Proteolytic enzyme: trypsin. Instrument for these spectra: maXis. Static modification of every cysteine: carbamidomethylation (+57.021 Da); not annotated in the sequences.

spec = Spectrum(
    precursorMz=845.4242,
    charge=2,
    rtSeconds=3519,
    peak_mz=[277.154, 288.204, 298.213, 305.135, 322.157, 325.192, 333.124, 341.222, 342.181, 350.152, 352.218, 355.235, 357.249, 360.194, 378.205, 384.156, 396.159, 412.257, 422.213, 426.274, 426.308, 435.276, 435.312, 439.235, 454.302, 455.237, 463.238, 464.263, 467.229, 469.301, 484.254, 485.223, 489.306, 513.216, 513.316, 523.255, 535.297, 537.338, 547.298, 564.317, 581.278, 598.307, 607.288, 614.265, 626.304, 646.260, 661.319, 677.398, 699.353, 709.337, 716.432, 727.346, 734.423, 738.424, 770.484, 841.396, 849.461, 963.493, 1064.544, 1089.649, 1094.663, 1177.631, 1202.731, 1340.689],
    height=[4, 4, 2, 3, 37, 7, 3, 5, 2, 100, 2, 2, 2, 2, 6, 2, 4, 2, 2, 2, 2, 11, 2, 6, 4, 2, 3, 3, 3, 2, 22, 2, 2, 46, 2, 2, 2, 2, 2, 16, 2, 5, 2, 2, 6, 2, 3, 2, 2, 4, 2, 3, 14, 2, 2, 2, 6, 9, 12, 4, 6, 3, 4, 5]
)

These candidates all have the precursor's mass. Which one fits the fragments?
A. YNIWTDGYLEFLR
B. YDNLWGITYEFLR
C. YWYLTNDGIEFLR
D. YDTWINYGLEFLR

Pick C, YWYLTNDGIEFLR. b and y ions matched in the spectrum: 4 for A, 3 for B, 15 for C and 5 for D.

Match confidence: very high, 99%
Explained peaks: [(288.204, "y2"), (322.157, "a2"), (350.152, "b2"), (360.194, "int. YLT-H2O"), (378.205, "int. YLT"), (435.276, "y3"), (463.238, "int. WYL"), (485.223, "a3"), (513.216, "b3"), (547.298, "y4-NH3"), (564.317, "y4"), (598.307, "a4"), (626.304, "b4"), (677.398, "y5"), (699.353, "a5"), (709.337, "b5-H2O"), (727.346, "b5"), (734.423, "y6"), (841.396, "b6"), (849.461, "y7"), (963.493, "y8"), (1064.544, "y9"), (1177.631, "y10"), (1340.689, "y11")]